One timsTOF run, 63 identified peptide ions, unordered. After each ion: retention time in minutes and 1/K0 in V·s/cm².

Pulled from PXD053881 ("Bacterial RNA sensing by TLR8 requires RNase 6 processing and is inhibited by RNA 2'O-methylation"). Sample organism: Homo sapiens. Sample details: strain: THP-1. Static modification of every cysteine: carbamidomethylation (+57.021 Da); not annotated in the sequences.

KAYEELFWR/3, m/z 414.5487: 50.2 min, 1/K0 0.739
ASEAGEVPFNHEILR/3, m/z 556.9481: 45.7 min, 1/K0 0.830
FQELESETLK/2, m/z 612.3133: 34.9 min, 1/K0 0.940
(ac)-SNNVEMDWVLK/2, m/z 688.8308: 74.9 min, 1/K0 0.942
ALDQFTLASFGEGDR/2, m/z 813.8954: 74.6 min, 1/K0 1.043
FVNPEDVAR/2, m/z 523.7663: 33.0 min, 1/K0 0.849
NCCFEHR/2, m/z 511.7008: 5.8 min, 1/K0 0.821
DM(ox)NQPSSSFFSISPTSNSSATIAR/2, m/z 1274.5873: 71.4 min, 1/K0 1.298
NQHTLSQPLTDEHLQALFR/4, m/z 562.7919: 63.7 min, 1/K0 0.868
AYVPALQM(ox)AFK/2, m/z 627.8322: 59.0 min, 1/K0 0.923
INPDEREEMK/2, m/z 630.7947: 8.2 min, 1/K0 0.950
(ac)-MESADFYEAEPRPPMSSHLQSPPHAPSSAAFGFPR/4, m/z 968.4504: 74.3 min, 1/K0 0.959
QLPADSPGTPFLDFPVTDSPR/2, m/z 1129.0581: 82.8 min, 1/K0 1.282
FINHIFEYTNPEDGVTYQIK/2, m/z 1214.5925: 71.9 min, 1/K0 1.312
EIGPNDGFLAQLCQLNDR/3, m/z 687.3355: 82.5 min, 1/K0 0.941
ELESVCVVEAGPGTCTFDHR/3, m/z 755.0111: 54.8 min, 1/K0 0.959
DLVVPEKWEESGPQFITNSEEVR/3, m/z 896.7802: 76.3 min, 1/K0 0.981
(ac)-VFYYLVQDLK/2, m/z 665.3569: 94.6 min, 1/K0 0.986
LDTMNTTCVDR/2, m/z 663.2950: 21.5 min, 1/K0 0.953
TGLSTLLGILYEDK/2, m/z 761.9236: 90.4 min, 1/K0 1.037
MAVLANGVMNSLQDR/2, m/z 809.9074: 66.4 min, 1/K0 1.042
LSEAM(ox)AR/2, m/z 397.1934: 4.9 min, 1/K0 0.756
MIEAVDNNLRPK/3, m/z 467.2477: 27.9 min, 1/K0 0.787
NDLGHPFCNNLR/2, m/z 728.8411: 30.5 min, 1/K0 0.997
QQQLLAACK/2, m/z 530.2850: 15.3 min, 1/K0 0.874
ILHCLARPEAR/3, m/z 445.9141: 11.8 min, 1/K0 0.771
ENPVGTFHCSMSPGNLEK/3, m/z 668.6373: 44.5 min, 1/K0 0.879
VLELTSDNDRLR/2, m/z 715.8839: 31.9 min, 1/K0 1.018
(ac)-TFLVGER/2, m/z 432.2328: 50.8 min, 1/K0 0.757
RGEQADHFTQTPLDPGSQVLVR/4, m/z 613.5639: 49.7 min, 1/K0 0.908
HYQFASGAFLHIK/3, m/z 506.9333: 49.2 min, 1/K0 0.844
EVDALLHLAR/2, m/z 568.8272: 50.3 min, 1/K0 0.944
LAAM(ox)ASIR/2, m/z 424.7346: 42.4 min, 1/K0 0.771
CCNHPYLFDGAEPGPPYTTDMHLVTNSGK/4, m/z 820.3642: 67.9 min, 1/K0 0.976
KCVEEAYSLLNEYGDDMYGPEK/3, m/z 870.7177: 71.2 min, 1/K0 0.940
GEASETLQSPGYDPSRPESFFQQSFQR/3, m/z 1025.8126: 71.7 min, 1/K0 1.022
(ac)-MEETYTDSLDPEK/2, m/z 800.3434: 64.6 min, 1/K0 1.044
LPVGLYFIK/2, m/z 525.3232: 75.3 min, 1/K0 0.859
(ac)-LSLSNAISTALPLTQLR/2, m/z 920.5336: 89.6 min, 1/K0 1.147
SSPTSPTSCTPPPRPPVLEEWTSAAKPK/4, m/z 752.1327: 58.5 min, 1/K0 0.961
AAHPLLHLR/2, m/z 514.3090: 12.9 min, 1/K0 0.882
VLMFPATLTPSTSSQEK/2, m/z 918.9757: 71.1 min, 1/K0 1.120
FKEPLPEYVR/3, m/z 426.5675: 38.1 min, 1/K0 0.778
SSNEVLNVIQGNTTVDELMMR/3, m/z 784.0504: 85.5 min, 1/K0 0.925
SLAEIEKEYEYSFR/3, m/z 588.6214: 67.8 min, 1/K0 0.835
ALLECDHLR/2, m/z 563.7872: 23.8 min, 1/K0 0.897
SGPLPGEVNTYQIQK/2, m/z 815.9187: 47.1 min, 1/K0 1.029
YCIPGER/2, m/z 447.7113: 21.9 min, 1/K0 0.820
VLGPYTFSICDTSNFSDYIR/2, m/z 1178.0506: 85.7 min, 1/K0 1.275
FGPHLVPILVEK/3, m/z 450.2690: 64.8 min, 1/K0 0.762
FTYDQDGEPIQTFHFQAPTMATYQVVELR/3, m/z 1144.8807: 84.5 min, 1/K0 1.097
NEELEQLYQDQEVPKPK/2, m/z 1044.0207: 51.1 min, 1/K0 1.194
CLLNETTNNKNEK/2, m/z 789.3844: 10.0 min, 1/K0 1.094
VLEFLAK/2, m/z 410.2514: 49.1 min, 1/K0 0.761
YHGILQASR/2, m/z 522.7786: 12.1 min, 1/K0 0.853
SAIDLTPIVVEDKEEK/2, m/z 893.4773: 56.7 min, 1/K0 1.162
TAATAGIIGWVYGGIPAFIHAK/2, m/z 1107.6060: 89.6 min, 1/K0 1.350
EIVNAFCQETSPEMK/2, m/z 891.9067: 52.1 min, 1/K0 1.083
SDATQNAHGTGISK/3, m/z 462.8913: 6.0 min, 1/K0 0.777
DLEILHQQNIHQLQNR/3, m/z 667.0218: 46.9 min, 1/K0 0.914
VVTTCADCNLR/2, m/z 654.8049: 16.3 min, 1/K0 0.927
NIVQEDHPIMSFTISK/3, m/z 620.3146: 62.2 min, 1/K0 0.806
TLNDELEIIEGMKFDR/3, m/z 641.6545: 81.5 min, 1/K0 0.922